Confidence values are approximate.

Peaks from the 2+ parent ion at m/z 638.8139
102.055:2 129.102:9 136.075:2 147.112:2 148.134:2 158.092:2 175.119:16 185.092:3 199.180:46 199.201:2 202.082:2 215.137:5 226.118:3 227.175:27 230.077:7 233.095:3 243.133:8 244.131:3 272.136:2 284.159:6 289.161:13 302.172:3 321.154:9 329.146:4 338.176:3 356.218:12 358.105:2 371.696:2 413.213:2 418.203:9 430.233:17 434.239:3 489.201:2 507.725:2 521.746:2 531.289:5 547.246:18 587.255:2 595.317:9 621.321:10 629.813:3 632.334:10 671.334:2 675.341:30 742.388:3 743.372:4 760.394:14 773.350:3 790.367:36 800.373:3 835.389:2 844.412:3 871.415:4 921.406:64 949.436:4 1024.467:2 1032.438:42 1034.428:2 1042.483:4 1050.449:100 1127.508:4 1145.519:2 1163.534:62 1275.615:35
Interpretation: ILEMDKEENR
Probability: 0.99
Formula: C52H89N15O20S; Monoisotopic mass: 1275.6129 Da; Backbone bonds with an ion: 9 of 9; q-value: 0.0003
Assignments:
102.055 2 imm E
129.102 9 unknown
136.075 2 unknown
147.112 2 unknown
148.134 2 unknown
158.092 2 y1-NH3+
175.119 16 y1+
185.092 3 unknown
199.180 46 a2+
199.201 2 unknown
202.082 2 unknown
215.137 5 internal LE-CO
226.118 3 unknown
227.175 27 b2+
230.077 7 unknown
233.095 3 unknown
243.133 8 internal LE
244.131 3 unknown
272.136 2 y2-NH3+
284.159 6 unknown
289.161 13 y2+
302.172 3 unknown
321.154 9 unknown
329.146 4 unknown
338.176 3 y5++
356.218 12 b3+
358.105 2 unknown
371.696 2 unknown
413.213 2 unknown
418.203 9 y3+
430.233 17 unknown
434.239 3 unknown
489.201 2 internal LEMD
507.725 2 unknown
521.746 2 unknown
531.289 5 unknown
547.246 18 y4+
587.255 2 unknown
595.317 9 unknown
621.321 10 unknown
629.813 3 prec-H2O++
632.334 10 unknown
671.334 2 unknown
675.341 30 y5+
742.388 3 unknown
743.372 4 unknown
760.394 14 unknown
773.350 3 unknown
790.367 36 y6+
800.373 3 unknown
835.389 2 unknown
844.412 3 unknown
871.415 4 unknown
921.406 64 y7+
949.436 4 unknown
1024.467 2 unknown
1032.438 42 y8-H2O+
1034.428 2 unknown
1042.483 4 unknown
1050.449 100 y8+
1127.508 4 unknown
1145.519 2 y9-H2O+
1163.534 62 y9+
1275.615 35 unknown
Likely also present: KVQAEDEANGLQTTPASR (3+), giving y5+ 531.29, y6+ 632.33, b6+ 671.33, y7+ 760.39, b7+ 800.37, b8+ 871.42, b10+ 1042.48

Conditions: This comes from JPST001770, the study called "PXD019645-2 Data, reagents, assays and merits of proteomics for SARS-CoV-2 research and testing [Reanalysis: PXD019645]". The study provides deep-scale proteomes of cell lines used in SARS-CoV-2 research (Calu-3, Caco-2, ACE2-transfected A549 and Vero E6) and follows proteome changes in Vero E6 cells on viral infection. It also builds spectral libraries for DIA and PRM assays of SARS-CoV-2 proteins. The digestion used trypsin. Data acquired on Orbitrap Fusion Lumos.